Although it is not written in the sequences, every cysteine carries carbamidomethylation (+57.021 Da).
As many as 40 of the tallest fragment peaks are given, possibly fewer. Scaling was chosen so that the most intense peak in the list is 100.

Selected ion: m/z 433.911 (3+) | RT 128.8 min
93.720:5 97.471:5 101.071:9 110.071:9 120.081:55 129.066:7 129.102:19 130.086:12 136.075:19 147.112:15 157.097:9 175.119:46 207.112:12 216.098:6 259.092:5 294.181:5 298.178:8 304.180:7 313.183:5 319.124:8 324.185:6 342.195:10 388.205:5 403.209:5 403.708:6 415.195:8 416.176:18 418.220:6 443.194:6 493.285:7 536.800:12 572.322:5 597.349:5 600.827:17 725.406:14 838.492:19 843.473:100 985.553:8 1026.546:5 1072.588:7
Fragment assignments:
  120.081 Imm-F
  838.492 y6+
  129.102 a2+
  600.827 y10++
  147.112 y1+
  725.406 y5+
  536.800 y8++
  130.086 y1-NH3+
  101.071 Imm-Q
  157.097 b2+
  985.553 y7+
  1072.588 y8+
  493.285 y7++
  216.098 internal-GAS
  597.349 y4+
  294.181 y2+
  572.322 y9++
Best candidate: VGASFLQRFFK, confident, 99%
Chemical formula: C63H94N16O14
Monoisotopic mass: 1298.7135 Da
Intensity explained: 42%
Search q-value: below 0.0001
Protein match: Aspartate aminotransferase, mitochondrial (Got2, P05202)
Residues: 140-150
Precursor neutral mass: 1298.711 Da

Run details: Biological source: Mus musculus. Digestion: trypsin. Acquired on Q Exactive Plus with HCD.